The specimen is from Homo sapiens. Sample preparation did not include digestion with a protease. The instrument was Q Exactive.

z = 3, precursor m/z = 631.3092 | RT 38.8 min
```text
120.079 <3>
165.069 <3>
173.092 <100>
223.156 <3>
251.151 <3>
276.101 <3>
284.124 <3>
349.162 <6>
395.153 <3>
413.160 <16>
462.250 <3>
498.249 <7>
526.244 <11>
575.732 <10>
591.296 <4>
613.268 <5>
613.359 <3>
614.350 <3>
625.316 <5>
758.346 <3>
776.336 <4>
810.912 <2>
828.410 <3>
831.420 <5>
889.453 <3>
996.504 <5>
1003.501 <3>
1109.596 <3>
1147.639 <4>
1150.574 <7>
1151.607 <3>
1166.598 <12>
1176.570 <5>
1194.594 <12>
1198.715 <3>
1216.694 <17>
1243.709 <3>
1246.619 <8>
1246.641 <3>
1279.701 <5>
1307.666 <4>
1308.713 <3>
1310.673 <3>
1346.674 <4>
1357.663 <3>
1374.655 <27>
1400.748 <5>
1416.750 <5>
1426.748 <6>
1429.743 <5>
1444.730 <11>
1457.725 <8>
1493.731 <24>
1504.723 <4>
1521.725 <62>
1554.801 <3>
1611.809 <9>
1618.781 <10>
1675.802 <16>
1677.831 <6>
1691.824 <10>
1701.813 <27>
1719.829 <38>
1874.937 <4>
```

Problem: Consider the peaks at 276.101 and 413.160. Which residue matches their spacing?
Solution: The peaks are 137.059 apart, matching histidine (H) with residue mass 137.059.

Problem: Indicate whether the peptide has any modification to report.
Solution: Affirmative: oxidation on M1.

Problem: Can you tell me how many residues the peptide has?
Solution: It has 16 residues.

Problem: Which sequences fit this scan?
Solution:
1) M[Oxidation]QHISYLNSRQFPTPG (confidence 0.99)

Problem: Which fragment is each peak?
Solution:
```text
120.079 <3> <imm F>
165.069 <3> <?>
173.092 <100> <y2>
223.156 <3> <internal HI-CO>
251.151 <3> <internal HI>
276.101 <3> <b2>
284.124 <3> <?>
349.162 <6> <b3-CH4SO>
395.153 <3> <b3-H2O>
413.160 <16> <b3>
462.250 <3> <?>
498.249 <7> <a4>
526.244 <11> <b4>
575.732 <10> <?>
591.296 <4> <?>
613.268 <5> <?>
613.359 <3> <?>
614.350 <3> <?>
625.316 <5> <?>
758.346 <3> <?>
776.336 <4> <b6>
810.912 <2> <?>
828.410 <3> <?>
831.420 <5> <?>
889.453 <3> <y8>
996.504 <5> <?>
1003.501 <3> <y9>
1109.596 <3> <?>
1147.639 <4> <?>
1150.574 <7> <?>
1151.607 <3> <?>
1166.598 <12> <?>
1176.570 <5> <?>
1194.594 <12> <?>
1198.715 <3> <?>
1216.694 <17> <?>
1243.709 <3> <?>
1246.619 <8> <?>
1246.641 <3> <?>
1279.701 <5> <?>
1307.666 <4> <?>
1308.713 <3> <?>
1310.673 <3> <?>
1346.674 <4> <?>
1357.663 <3> <?>
1374.655 <27> <b11>
1400.748 <5> <?>
1416.750 <5> <?>
1426.748 <6> <?>
1429.743 <5> <?>
1444.730 <11> <?>
1457.725 <8> <b12-CH4SO>
1493.731 <24> <a12>
1504.723 <4> <?>
1521.725 <62> <b12>
1554.801 <3> <?>
1611.809 <9> <?>
1618.781 <10> <b13>
1675.802 <16> <?>
1677.831 <6> <?>
1691.824 <10> <a14>
1701.813 <27> <b14-H2O>
1719.829 <38> <b14>
1874.937 <4> <?>
```

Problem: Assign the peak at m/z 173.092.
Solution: The ion y2 accounts for m/z 173.092: the last 2 residues (PG), charge 1+.

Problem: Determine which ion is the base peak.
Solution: The annotation at m/z 173.092 is y2, which stands for the last 2 residues (PG), charge 1+.

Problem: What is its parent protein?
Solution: Calsyntenin-1 (CLSTN1, O94985), residues 602 to 617.

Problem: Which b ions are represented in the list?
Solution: b2, b3, b4, b6, b11, b12, b13 and b14.